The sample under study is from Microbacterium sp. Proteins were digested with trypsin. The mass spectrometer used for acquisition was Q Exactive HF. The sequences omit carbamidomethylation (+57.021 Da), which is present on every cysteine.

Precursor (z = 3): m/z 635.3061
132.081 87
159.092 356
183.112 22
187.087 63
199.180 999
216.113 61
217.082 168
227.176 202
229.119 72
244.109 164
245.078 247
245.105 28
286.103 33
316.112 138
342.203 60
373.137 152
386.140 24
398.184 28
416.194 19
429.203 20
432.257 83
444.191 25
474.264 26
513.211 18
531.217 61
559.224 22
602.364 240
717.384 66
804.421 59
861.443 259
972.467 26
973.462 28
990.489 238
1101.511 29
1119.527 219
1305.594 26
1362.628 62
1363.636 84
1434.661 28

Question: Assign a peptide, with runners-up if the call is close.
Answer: LLDEAGWEEGSDGIREK (prob. 99%)

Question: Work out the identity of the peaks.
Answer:
- 432.257: y_3+
- 602.364: y_5+
- 717.384: y_6+
- 804.421: y_7+
- 861.443: y_8+
- 990.489: y_9+
- 1119.527: y_10+
- 1362.628: y_12+
- 227.176: b_2+
- 342.203: b_3+
- 972.467: y_9-H2O+
- 973.462: y_9-NH3+
- 1101.511: y_10-H2O+
- 199.180: a_2+
- 216.113: GW-CO internal
- 217.082: DE-CO internal
- 229.119: LD internal
- 244.109: GW internal
- 245.078: DE internal
- 316.112: DEA internal
- 373.137: DEAG internal
- 444.191: EAGW internal
- 159.092: immonium W
- 1363.636: y_12+ isotope

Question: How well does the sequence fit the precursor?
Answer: The error is +0.3 ppm, given a calculated m/z of 635.3059.